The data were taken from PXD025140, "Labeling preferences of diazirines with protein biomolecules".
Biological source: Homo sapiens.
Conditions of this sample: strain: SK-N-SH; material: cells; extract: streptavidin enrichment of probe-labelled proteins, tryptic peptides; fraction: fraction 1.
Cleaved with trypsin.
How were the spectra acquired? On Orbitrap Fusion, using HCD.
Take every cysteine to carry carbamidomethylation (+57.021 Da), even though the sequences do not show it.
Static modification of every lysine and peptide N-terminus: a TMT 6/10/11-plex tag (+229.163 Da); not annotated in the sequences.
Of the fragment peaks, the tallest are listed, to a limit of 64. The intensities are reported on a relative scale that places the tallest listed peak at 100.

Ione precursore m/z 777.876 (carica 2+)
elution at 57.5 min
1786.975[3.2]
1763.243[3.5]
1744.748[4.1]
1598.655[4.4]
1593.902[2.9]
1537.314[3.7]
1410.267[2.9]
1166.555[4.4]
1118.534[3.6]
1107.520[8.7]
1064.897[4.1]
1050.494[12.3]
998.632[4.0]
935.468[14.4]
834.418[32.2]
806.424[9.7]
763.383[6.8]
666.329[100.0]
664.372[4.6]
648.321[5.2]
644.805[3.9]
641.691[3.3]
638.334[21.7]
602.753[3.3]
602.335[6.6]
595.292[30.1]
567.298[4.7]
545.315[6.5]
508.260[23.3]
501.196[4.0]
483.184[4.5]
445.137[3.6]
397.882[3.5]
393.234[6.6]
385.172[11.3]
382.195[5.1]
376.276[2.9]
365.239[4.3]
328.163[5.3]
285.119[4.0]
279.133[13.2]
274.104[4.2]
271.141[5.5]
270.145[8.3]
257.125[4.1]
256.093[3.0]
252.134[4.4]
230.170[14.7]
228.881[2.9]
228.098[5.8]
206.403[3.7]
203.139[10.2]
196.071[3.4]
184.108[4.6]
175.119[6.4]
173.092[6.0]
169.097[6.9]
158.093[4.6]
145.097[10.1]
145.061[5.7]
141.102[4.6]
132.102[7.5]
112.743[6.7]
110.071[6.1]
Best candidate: YDSAPATDGSGTAL
Confidence: confident, 99%
Elemental formula: C63[13C]4H104N15[15N]O26
Calculated mass: 1553.7412 Da
Cleavages seen: 11 of 13
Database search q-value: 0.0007
Taxon: Streptomyces avidinii
Order taken from the database: S10-T12
Labelled peaks: 132.102 (y1); 203.139 (y2); 393.234 (b1); 508.260 (b2); 595.292 (b3); 666.329 (b4); 763.383 (b5); 834.418 (b6); 935.468 (b7); 1050.494 (b8); 1107.520 (b9); 648.321 (b4-18); 365.239 (a1); 567.298 (a3); 638.334 (a4); 806.424 (a6); 141.102 (int AP-28); 145.061 (int GS); 145.097 (int AT-28); 169.097 (int AP); 173.092 (int AT); 252.134 (int PAT-18); 256.093 (int DSA-18); 270.145 (int PAT); 274.104 (int DSA); 385.172 (int PATD); 230.170 (tag ion)